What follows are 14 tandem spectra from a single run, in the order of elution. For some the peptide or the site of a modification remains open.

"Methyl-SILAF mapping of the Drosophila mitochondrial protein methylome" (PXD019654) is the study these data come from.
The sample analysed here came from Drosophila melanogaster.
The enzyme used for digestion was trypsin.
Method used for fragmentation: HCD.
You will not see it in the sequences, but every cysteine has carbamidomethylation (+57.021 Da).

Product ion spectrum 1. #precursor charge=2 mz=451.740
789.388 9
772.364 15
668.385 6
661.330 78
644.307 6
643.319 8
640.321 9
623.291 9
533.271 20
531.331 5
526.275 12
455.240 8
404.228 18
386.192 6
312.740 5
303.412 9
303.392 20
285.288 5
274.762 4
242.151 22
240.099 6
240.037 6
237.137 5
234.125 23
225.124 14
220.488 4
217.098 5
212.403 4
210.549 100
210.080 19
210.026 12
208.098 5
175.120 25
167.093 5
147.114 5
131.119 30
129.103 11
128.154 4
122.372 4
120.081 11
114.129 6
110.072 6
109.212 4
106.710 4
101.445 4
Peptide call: LQQETQR
Reliability: 95%
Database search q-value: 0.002
From protein: Purple acid phosphatase (Dmel\CG1637, X2JB52)
Order not fixed by the main ion series: T5-Q6
Marked peaks:
175.120 y1
404.228 y3
533.271 y4
661.330 y5
789.388 y6
242.151 b2
643.319 y5-H2O
644.307 y5-NH3
772.364 y6-NH3
386.192 y6-H2O 2+
225.124 b2-NH3

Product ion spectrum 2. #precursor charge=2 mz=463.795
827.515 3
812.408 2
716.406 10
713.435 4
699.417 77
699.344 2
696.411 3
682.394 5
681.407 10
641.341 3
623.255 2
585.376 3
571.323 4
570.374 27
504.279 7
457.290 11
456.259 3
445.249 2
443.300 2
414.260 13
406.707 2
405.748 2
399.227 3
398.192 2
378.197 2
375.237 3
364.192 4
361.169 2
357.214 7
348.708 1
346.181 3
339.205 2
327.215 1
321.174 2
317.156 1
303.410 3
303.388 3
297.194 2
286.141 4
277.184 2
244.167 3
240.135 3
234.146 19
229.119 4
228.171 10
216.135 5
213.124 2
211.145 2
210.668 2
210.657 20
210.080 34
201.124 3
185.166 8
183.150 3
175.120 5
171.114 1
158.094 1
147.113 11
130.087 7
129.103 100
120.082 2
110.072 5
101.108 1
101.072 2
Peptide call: VKELGRPK
Reliability: 95%
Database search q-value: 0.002
From protein: Mitochondrial transcription factor A, isoform B (TFAM, Q86BR8)
Order not fixed by the main ion series: G5-R6
Marked peaks:
147.113 y1
244.167 y2
457.290 y4
570.374 y5
699.417 y6
827.515 y7
414.260 y7 2+
228.171 b2
357.214 b3
129.103 y1-H2O
130.087 y1-NH3
681.407 y6-H2O
682.394 y6-NH3
405.748 y7-NH3 2+
211.145 b2-NH3
339.205 b3-H2O
327.215 LGR internal
456.259 ELGR internal
101.108 imm K

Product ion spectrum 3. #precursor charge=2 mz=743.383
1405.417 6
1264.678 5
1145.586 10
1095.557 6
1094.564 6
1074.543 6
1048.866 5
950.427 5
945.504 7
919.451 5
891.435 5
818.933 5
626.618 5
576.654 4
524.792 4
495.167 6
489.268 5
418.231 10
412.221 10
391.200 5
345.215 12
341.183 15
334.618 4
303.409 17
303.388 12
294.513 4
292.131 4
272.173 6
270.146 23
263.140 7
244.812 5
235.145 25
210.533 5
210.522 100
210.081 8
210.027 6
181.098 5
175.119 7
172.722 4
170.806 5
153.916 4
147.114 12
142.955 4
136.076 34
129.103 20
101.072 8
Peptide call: APTAAGHPVWYSTK
Reliability: 60%
Other contenders: anything else, probability 40%
Marked peaks:
147.114 y1
1074.543 y9
1145.586 y10
270.146 b3
341.183 b4
412.221 b5
129.103 y1-H2O
136.076 imm Y

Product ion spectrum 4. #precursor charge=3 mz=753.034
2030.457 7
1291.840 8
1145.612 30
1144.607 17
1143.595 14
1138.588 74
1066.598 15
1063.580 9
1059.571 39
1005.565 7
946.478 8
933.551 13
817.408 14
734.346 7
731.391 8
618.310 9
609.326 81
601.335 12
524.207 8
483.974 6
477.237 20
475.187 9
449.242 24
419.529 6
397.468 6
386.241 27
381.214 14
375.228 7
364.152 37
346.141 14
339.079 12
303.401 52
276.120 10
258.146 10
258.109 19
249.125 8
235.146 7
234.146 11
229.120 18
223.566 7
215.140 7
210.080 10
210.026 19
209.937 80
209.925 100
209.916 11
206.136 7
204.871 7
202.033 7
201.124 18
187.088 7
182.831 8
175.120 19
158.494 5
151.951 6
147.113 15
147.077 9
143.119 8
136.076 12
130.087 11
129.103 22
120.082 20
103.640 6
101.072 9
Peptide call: unknown

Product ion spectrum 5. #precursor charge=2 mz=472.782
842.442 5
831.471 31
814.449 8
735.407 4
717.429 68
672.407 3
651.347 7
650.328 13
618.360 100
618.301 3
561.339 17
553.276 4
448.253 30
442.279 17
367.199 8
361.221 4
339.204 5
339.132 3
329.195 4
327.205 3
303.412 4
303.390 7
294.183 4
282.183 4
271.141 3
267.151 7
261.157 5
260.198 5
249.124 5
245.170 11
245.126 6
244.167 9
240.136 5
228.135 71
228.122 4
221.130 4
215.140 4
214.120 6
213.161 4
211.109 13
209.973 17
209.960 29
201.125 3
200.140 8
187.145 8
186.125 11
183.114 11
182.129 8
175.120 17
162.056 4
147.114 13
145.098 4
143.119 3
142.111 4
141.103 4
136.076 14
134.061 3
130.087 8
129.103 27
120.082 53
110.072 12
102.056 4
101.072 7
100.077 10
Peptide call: unknown

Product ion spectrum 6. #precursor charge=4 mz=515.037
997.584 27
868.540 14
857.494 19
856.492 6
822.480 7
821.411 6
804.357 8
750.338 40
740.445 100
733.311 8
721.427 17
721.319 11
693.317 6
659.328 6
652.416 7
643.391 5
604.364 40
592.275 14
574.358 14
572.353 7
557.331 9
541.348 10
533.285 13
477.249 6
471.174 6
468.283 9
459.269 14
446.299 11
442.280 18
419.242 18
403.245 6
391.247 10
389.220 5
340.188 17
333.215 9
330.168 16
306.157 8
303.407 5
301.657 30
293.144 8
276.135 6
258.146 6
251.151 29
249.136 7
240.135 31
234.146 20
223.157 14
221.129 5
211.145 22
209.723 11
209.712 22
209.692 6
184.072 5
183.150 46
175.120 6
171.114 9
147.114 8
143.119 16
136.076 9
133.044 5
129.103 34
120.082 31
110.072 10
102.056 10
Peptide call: no reliable match
A peptide near this m/z would explain some peaks: HLPEDETFQLVSK [z=3] - y1 147.114, y2 234.146, b2 251.151, y3 333.215, y4 446.299, b4 477.249, y5 574.358, b5 592.275, b6 721.319, y6 721.427

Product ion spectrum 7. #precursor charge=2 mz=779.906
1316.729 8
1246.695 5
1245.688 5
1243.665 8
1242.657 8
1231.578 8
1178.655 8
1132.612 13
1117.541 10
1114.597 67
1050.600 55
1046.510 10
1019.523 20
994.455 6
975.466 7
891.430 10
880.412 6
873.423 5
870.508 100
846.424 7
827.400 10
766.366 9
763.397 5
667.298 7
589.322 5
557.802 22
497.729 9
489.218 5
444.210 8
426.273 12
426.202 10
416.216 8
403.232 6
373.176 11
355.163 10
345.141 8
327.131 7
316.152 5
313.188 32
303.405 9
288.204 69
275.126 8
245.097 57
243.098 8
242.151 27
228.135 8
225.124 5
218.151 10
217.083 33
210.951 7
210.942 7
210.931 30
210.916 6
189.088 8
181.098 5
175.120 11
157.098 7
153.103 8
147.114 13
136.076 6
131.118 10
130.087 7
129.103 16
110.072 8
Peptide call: SEVGAPM[+15.9949]PGTVIDIR as its M+1 isotope
Reliability: 90%
Order not fixed by the main ion series: S1-E2, P6-M7, P8-I12
Marked peaks:
175.120 y1
288.204 y2
403.232 y3
870.508 y8
1114.597 y10
557.802 y10 2+
1242.657 y12
217.083 b2
316.152 b3
373.176 b4
444.210 b5
1050.600 y10-CH4SO
1178.655 y12-CH4SO
355.163 b4-H2O
426.202 b5-H2O
189.088 a2
416.216 a5
228.135 VGA internal
1243.665 y12 isotope

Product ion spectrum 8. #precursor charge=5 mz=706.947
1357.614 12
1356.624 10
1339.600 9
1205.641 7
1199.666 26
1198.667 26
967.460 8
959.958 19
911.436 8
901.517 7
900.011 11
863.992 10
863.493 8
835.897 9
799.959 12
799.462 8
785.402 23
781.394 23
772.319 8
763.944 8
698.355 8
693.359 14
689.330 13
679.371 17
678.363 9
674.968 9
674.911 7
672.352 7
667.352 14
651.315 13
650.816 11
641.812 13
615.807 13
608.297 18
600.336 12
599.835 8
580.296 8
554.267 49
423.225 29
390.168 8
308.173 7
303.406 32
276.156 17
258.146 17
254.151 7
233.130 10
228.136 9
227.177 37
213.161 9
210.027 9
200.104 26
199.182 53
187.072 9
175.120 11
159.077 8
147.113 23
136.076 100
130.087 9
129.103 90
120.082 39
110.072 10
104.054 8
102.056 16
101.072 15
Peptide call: no confident match

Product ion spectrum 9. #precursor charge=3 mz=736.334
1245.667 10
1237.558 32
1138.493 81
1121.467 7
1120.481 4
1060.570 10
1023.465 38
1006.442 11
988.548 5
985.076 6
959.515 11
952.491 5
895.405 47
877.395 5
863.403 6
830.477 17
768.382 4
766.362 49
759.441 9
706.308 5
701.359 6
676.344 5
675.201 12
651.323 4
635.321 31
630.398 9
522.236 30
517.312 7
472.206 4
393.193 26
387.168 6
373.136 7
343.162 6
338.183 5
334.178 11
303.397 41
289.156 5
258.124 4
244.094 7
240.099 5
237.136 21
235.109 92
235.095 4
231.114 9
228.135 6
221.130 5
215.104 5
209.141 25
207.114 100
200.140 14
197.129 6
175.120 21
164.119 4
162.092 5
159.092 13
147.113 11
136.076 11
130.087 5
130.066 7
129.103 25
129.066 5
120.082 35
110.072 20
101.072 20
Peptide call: no reliable match

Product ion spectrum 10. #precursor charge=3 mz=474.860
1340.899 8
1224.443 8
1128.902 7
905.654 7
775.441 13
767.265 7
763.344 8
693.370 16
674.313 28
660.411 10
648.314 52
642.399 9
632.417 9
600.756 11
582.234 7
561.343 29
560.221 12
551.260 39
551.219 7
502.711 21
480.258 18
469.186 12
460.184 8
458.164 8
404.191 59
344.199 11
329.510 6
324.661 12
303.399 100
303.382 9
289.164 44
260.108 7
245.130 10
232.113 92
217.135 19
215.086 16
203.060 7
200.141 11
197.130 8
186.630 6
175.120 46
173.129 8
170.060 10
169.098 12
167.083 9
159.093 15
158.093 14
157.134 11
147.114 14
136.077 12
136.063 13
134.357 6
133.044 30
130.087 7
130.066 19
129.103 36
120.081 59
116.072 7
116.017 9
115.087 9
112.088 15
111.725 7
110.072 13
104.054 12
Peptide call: unassigned
A peptide near this m/z would explain some peaks: AKFTLVDPFDGGR [z=3] - y1 175.120, b2 200.141, y3 289.164, y4 404.191, y5 551.260, b5 561.343, y6 648.314, b6 660.411

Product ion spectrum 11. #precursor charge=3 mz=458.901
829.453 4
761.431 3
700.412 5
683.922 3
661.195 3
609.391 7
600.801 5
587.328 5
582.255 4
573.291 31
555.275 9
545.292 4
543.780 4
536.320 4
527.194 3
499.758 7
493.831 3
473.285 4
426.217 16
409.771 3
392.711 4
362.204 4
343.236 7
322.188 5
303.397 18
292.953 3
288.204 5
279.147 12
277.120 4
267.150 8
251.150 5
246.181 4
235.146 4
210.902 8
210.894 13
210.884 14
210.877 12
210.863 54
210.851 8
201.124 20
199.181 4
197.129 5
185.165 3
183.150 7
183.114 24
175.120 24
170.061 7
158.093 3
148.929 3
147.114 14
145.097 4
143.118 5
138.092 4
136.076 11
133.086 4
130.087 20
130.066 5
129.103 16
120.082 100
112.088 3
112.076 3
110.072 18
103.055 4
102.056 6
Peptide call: unidentified

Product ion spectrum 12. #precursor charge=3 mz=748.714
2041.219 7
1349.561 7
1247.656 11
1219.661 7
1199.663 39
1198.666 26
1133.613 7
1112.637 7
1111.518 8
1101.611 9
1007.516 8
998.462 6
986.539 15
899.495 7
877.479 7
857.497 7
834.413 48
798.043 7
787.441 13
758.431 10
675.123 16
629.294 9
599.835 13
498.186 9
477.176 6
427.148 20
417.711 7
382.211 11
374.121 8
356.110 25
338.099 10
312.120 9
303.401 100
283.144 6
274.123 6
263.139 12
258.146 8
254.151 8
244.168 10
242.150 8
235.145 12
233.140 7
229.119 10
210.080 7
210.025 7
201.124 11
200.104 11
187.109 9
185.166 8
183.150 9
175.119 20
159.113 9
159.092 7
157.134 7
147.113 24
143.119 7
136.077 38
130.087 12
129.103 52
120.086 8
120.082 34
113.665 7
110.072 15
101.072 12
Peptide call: LIRNFNVEFNYPTENAFR
Reliability: 90%
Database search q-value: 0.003
From protein: Probable cytochrome P450 12a4, mitochondrial (Cyp12a4, Q9VE00)
Order not fixed by the main ion series: L1-N6, P12-F17
Marked peaks:
175.119 y1
834.413 y7
417.711 y7 2+
1111.518 y9
758.431 b6
857.497 b7
986.539 b8
1133.613 b9
1247.656 b10
1219.661 a10
120.082 imm F
136.077 imm Y

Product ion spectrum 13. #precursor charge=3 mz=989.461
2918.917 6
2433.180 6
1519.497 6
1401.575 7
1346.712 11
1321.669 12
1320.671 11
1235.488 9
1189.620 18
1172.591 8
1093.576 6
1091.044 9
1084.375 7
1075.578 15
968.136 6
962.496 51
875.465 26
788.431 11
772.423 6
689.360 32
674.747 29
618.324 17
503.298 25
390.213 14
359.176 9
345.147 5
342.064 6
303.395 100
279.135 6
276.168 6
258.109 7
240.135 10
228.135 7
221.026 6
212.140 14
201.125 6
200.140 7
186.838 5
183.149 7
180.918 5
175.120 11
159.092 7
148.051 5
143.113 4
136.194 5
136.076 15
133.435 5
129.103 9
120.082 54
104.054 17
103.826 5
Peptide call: unidentified

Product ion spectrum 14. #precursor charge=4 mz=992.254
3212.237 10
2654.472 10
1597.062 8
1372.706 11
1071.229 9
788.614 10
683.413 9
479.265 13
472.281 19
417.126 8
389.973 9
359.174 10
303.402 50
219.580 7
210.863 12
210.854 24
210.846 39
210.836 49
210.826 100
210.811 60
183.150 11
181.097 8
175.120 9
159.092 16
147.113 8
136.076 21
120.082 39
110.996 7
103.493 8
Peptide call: not identified